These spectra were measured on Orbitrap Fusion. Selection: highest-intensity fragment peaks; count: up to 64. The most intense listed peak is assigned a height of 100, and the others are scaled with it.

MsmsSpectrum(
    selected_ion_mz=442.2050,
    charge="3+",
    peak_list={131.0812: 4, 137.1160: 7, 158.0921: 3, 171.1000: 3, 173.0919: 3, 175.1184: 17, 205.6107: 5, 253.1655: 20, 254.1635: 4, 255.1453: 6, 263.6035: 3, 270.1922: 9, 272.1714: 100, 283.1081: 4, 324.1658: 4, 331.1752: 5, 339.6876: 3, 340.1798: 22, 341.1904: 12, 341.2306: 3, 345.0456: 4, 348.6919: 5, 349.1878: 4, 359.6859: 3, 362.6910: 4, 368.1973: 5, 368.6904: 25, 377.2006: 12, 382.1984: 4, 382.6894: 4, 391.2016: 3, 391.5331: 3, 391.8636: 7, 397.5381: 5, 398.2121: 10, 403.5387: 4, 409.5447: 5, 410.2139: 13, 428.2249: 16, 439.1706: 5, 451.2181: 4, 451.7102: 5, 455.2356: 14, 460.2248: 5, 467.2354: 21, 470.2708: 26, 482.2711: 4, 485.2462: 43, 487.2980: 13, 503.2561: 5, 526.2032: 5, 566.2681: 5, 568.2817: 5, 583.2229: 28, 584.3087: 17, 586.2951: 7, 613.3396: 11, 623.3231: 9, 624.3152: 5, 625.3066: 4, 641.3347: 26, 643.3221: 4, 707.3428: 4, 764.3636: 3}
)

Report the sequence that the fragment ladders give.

Precursor m/z = 442.2050, charge = 3+, neutral mass = 1323.593 Da.

y ladder, starting at 19.018 for water plus a proton, read from the C-terminus:
y1 175.1184: +156.1006 = R
y2 272.1714: +97.0530 = P
y3 439.1706: +166.9992 = S(+79.97)
y4 526.2032: +87.0326 = S
y5 583.2229: +57.0197 = G
Last y -> MH+ (whole peptide): 741.38 = residues left unassigned

Series: b; read from: N-terminus; start: a proton (1.007):
b2 270.1922: +269.1849 = a gap consistent with L/I + R
b3 341.2306: +71.0384 = A
b4 470.2708: +129.0402 = E
b5 584.3087: +114.0379 = N
b6 641.3347: +57.0260 = G

b 641.3347 plus y 583.2229 differs from the neutral mass plus two protons by 101.05 = T

From these steps alone: [269.1849]AENGTGSS(ph)PR.

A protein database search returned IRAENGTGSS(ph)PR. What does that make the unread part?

269.1849 = IR (calculated 269.185)
The peptide's calculated mass is 1323.593 Da.

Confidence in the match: 99%
Explained peaks:
y1-NH3 158.0921
y3-H3PO4++ 171.1000
y1 175.1184
b2-NH3 253.1655
y2-H2O 254.1635
y2-NH3 255.1453
y4++ 263.6035
b2 270.1922
y2 272.1714
y5-H2O++ 283.1081
y3-H3PO4 341.1904
b3 341.2306
b7-H2O++ 362.6910
b8-H2O++ 391.2016
p-H3PO4+++ 409.5447
y4-H3PO4 428.2249
y3 439.1706
b4 470.2708
y5-H3PO4 485.2462
y4 526.2032
y5 583.2229
b5 584.3087
y6-H3PO4 586.2951
a6 613.3396
b6-H2O 623.3231
b6-NH3 624.3152
b6 641.3347
y7-H3PO4 643.3221